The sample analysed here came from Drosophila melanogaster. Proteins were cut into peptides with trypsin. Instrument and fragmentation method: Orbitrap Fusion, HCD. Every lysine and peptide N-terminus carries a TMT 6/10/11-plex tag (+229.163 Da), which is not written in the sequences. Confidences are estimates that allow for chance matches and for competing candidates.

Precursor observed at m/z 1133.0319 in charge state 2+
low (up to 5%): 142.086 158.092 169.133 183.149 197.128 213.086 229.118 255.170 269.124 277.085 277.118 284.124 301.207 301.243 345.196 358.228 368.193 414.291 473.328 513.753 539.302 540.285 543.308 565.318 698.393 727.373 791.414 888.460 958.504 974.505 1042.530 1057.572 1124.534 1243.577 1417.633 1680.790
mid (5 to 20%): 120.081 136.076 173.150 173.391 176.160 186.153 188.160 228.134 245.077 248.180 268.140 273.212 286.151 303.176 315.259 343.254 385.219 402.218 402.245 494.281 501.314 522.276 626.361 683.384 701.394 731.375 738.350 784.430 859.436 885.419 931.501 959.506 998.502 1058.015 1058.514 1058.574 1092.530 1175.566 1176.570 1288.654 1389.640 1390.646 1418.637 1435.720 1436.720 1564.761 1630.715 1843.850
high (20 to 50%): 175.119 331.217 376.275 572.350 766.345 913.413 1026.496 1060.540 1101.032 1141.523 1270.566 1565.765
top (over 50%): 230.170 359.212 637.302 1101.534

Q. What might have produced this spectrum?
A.
#1 EYDEFIDEFM(ox)EAVVQR (prob. 99%)

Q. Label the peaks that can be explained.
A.
175.12	y(1) +R
303.18	y(2) +Q
402.25	y(3) +V
501.31	y(4) +V
572.35	y(5) +A
701.39	y(6) +E
1124.53	y(9) +EFM(ox)
359.21	b(1) +E
522.28	b(2) +Y
637.30	b(3) +D
766.35	b(4) +E
913.41	b(5) +F
1026.50	b(6) +I
1141.52	b(7) +D
1270.57	b(8) +E
1417.63	b(9) +F
158.09	y(1)-NH3
286.15	y(2)-NH3
385.22	y(3)-NH3
683.38	y(6)-H2O
784.43	y(7)-CH4SO
931.50	y(8)-CH4SO
1060.54	y(9)-CH4SO
1175.57	y(10)-CH4SO
1288.65	y(11)-CH4SO
1435.72	y(12)-CH4SO
1564.76	y(13)-CH4SO
331.22	a(1)
494.28	a(2)
738.35	a(4)
885.42	a(5)
998.50	a(6)
1389.64	a(9)
1101.03	precursor-CH4SO²⁺
228.13	VQ internal
229.12	ID internal
245.08	DE internal
277.09	M(ox)E internal
277.12	EF internal
120.08	imm(F)
136.08	imm(Y)
230.17	intact tag
1176.57	y(10)-CH4SO isotope
1390.65	a(9) isotope
1418.64	b(9) isotope
1436.72	y(12)-CH4SO isotope
1565.77	y(13)-CH4SO isotope

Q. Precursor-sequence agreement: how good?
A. m/z calculated: 1133.0328. Resulting error: -0.8 ppm.

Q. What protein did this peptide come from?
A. Malic enzyme (Men-b, E1JIZ4), residues 258 to 273.